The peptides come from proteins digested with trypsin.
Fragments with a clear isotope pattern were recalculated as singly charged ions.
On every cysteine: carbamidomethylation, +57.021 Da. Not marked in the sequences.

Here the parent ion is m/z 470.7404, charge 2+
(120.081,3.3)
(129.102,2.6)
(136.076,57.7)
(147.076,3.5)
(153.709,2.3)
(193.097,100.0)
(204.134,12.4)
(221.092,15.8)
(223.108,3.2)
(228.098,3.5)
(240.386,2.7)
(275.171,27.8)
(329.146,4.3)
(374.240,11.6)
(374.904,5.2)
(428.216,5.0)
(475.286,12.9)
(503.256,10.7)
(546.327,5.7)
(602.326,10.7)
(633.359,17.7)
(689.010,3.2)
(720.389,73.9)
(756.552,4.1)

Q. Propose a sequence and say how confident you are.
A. GYSSATVAGK
ID confidence: 99%
Runners-up: none

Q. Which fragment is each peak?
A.
193.097	a2
720.389	y8
136.076	imm(Y)
275.171	y3
633.359	y7
221.092	b2
475.286	y5
204.134	y2
374.240	y4
546.327	y6
129.102	y1-H2O

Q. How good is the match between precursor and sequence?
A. The theoretical m/z is 470.7404, which gives an error of +0.1 ppm.

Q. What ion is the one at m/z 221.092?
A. Peak m/z 221.092 -> b2: the first 2 residues (GY), charge 1+.

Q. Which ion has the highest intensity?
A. Ion a2 is the peak at m/z 193.097: the first 2 residues (GY), charge 1+, minus CO.